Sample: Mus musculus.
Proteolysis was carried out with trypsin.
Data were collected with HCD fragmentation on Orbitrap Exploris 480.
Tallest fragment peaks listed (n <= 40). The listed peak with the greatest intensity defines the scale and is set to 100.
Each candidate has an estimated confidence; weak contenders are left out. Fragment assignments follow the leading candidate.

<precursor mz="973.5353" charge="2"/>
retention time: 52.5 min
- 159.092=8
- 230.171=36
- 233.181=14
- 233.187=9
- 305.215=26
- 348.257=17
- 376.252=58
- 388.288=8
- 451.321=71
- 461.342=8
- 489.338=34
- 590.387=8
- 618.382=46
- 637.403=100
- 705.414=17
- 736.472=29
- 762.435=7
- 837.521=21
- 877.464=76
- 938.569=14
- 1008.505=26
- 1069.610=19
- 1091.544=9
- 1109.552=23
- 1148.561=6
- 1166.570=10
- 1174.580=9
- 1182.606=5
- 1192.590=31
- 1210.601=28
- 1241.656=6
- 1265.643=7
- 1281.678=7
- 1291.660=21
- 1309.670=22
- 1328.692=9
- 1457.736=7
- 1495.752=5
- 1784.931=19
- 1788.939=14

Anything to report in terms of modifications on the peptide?
Yes, list a TMTpro tag on the N-terminus and a TMTpro tag on K12.

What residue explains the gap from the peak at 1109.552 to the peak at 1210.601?
That is a gap of 101.049, so it matches threonine (T) (residue mass 101.048).

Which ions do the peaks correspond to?
y1+ 451.321, y2+ 637.403, y3+ 736.472, y4+ 837.521, y5+ 938.569, y6+ 1069.610, y8+ 1241.656, y9+ 1328.692, y10+ 1457.736, b1+ 376.252, b2+ 489.338, b3+ 618.382, b4+ 705.414, b5+ 762.435, b6+ 877.464, b7+ 1008.505, b8+ 1109.552, b9+ 1210.601, b10+ 1309.670, b11+ 1495.752, b8-H2O+ 1091.544, b9-H2O+ 1192.590, b10-H2O+ 1291.660, a1+ 348.257, a2+ 461.342, a3+ 590.387, a9+ 1182.606, a10+ 1281.678, imm. W 159.092, intact tag 305.215

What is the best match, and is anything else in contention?
(+304.21)-ALESGDMTTVWK(+304.21) (confidence 0.99)